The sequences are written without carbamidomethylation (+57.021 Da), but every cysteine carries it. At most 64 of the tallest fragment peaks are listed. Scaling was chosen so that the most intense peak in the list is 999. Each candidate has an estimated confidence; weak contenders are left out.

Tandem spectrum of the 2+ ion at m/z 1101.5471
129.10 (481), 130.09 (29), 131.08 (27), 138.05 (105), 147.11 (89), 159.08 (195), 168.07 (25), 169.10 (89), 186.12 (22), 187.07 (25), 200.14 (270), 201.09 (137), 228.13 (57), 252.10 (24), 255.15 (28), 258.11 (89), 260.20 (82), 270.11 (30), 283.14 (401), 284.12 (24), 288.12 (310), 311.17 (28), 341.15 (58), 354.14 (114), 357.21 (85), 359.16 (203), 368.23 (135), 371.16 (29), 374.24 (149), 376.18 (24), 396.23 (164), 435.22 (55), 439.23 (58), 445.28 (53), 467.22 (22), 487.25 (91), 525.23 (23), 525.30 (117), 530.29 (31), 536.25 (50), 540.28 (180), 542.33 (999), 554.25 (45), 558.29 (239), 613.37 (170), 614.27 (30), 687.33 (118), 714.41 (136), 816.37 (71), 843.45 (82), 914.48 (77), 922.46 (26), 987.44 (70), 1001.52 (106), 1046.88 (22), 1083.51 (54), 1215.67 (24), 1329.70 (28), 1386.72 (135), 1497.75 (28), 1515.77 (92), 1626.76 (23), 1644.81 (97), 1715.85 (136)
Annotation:
* 147.11 = y1 +K
* 260.20 = y2 +I
* 374.24 = y3 +N
* 445.28 = y4 +A
* 542.33 = y5 +P
* 613.37 = y6 +A
* 714.41 = y7 +T
* 843.45 = y8 +E
* 914.48 = y9 +A
* 1001.52 = y10 +S
* 1215.67 = y12 +LT
* 1329.70 = y13 +N
* 1386.72 = y14 +G
* 1515.77 = y15 +E
* 1644.81 = y16 +E
* 1715.85 = y17 +A
* 922.46 = y18^2+ +K
* 159.08 = b2 +TG
* 288.12 = b3 +E
* 359.16 = b4 +A
* 487.25 = b5 +K
* 558.29 = b6 +A
* 687.33 = b7 +E
* 816.37 = b8 +E
* 987.44 = b10 +GN
* 129.10 = y1-18
* 130.09 = y1-17
* 357.21 = y3-17
* 525.30 = y5-17
* 1497.75 = y15-18
* 270.11 = b3-18
* 341.15 = b4-18
* 540.28 = b6-18
* 131.08 = a2
* 530.29 = a6
* 169.10 = int(AP)
* 187.07 = int(GE)
* 200.14 = int(AK)
* 201.09 = int(EA)
* 228.13 = int(NL)
* 258.11 = int(GEA)
* 283.14 = int(PAN)
* 396.23 = int(PANI)
Top candidate: TGEAKAEEGNLTSAETAPANIK
Conf.: very high, 99%
Modifications: none
Elemental formula: C91H152N26O37
Precursor error: -0.7 ppm
Bond coverage: 19 of 21
Source protein: Uncharacterized protein (TDE_2779, Q73IZ8)
Protein positions: 113-134
Organism: Treponema denticola
Precursor neutral mass: 2201.080 Da
Residues whose order the peaks leave open: T1-G2, L11-T12

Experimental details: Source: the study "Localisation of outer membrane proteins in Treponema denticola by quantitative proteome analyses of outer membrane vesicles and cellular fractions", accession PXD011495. The sample originates from Treponema denticola ATCC 35405. Experimental condition: strain: ATCC 35405. The peptides come from proteins digested with trypsin. Analysis was carried out on Q Exactive.